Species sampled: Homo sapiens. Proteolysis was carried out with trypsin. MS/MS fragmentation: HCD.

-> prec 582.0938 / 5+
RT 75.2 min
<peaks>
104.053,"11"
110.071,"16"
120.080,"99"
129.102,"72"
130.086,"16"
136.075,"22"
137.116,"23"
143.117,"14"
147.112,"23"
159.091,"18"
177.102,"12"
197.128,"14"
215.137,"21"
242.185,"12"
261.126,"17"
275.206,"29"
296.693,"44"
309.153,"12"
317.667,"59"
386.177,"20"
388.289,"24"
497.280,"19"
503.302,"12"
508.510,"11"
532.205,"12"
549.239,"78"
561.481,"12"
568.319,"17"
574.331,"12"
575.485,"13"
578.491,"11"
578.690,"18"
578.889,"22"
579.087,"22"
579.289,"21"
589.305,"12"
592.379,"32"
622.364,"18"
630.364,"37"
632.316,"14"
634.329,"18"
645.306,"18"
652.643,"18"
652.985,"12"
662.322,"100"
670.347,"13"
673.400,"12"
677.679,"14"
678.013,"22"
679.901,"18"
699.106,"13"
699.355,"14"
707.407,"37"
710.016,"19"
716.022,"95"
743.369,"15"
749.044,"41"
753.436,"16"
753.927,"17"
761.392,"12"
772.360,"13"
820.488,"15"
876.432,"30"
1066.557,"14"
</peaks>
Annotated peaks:
147.112	y1 +K
275.206	y2 +K
388.289	y3 +I
592.379	y5 +GF
296.693	y5^2
707.407	y6 +D
820.488	y7 +L
1066.557	y9 +DM
677.679	y18^3
716.022	y19^3 +N(+0.98)
749.044	y20^3 +V
386.177	b3 +NDR
549.239	b4 +Y
662.322	b5 +I
761.392	b6 +V
652.643	b17^3
772.360	b20^3 +MLD
129.102	y1-H2O
130.086	y1-NH3
634.329	a5
578.491	precursor-H2O^5
578.690	precursor-NH3^5
242.185	int(KL)
104.053	immonium M
110.071	immonium H
120.080	immonium F
136.075	immonium Y
578.889	precursor-NH3^5 M+1
579.087	precursor-NH3^5 M+2
579.289	precursor-NH3^5 M+3
678.013	y18^3 M+1
Matches:
* NDRYIVN(+0.98)GSHEANKLQDMLDGFIKK - highly likely
* NDRYIVNGSHEAN(+0.98)KLQDMLDGFIKK - less likely
The site of the modification is ambiguous.
Modifications: deamidation on N7 | Calculated monoisotopic mass: 2905.4392 Da | Precursor mass error: -2.3 ppm | Backbone bonds with an ion: 13 of 24 | Protein's organism: Homo sapiens | Precursor neutral mass: 2905.433 Da